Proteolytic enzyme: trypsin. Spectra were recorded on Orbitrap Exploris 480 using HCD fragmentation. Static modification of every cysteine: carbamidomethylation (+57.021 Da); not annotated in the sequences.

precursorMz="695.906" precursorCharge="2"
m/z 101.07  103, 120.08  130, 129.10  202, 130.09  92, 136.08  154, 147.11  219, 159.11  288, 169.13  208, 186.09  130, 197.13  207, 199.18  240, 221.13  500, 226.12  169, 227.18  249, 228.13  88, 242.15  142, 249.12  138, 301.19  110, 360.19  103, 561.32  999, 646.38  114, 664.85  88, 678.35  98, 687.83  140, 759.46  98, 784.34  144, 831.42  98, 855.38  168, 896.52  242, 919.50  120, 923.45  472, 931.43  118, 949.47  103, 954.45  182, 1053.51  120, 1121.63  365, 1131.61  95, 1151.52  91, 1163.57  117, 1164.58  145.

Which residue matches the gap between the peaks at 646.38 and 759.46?
Difference 113.08, in line with leucine or isoleucine (L/I) (residue mass 113.08).

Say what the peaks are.
101.07  Q immonium
129.10  a2+
130.09  y1-NH3+
147.11  y1+
561.32  y10++
646.38  y6+
759.46  y7+
896.52  y8+
1121.63  y10+
1131.61  b11+

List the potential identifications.
VGIPQHLSELGIK
Probability: 0.99